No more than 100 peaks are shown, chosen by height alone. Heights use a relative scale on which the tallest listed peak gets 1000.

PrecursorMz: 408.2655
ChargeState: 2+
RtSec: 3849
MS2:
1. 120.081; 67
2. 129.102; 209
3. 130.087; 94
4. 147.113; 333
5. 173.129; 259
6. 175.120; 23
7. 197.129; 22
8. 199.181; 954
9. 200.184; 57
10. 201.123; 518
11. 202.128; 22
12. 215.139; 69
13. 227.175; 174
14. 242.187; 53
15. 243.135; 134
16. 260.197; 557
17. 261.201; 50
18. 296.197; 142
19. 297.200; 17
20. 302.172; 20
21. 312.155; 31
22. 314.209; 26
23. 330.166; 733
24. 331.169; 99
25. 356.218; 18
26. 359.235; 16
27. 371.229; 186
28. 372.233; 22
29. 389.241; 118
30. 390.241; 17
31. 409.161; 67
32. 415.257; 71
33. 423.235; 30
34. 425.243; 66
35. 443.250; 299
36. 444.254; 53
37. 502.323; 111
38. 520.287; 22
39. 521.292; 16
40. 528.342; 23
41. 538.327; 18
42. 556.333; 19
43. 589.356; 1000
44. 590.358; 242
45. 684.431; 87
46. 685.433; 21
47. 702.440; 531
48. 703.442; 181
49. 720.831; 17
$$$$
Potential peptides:
- ILSLEIK | high, 85%
- something else | very low, 15%
Modified residues: none
Assignments: 589.356 is y5 | 199.181 is a2 | 330.166 is int(SLE) | 260.197 is y2 | 702.440 is y6 | 201.123 is int(LS) | 147.113 is y1 | 443.250 is int(LSLE) | 173.129 is int(LS-CO) | 590.358 is y5+i | 129.102 is y1-H2O | 371.229 is y3-H2O | 703.442 is y6+i | 227.175 is b2 | 296.197 is b3-H2O | 243.135 is int(LE) | 389.241 is y3 | 502.323 is y4 | 331.169 is int(SLE)+i | 130.087 is y1-NH3 | 684.431 is y6-H2O | 215.139 is int(LE-CO) | 200.184 is a2+i | 444.254 is int(LSLE)+i | 242.187 is y2-H2O | 261.201 is y2+i | 312.155 is int(SLE-H2O) | 314.209 is b3 | 528.342 is a5 | 372.233 is y3-H2O+i | 202.128 is int(LS)+i | 685.433 is y6-H2O+i | 556.333 is b5 | 356.218 is int(LEI) | 538.327 is b5-H2O | 390.241 is y3+i | 297.200 is b3-H2O+i

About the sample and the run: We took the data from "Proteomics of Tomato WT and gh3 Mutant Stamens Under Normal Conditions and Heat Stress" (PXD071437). The biological material was derived from Solanum lycopersicum. Sample details: strain: Micro-Tom; material: stamens from 10 mm floral buds. The protease used was trypsin. Data were collected on Q Exactive.